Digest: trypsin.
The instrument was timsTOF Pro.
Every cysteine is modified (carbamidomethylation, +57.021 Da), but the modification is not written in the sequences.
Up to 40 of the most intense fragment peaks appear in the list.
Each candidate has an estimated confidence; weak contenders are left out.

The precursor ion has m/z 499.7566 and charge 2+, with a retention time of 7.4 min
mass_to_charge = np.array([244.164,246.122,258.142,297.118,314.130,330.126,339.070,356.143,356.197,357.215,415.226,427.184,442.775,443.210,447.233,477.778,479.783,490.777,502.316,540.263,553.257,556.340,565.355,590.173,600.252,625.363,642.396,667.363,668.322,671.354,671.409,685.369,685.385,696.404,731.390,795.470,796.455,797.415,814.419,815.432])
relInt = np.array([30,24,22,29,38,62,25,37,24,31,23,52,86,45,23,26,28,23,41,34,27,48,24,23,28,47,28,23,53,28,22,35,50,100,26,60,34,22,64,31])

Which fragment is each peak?
y2 (244.164); y5 (556.340); y6 (685.385); y7 (814.419); b3 (314.130); y6-H2O (667.363); y7-NH3 (797.415); y8-H2O^2+ (447.233)

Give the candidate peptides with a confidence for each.
SPEEAIQPK
Confidence: confident
Runners-up: none found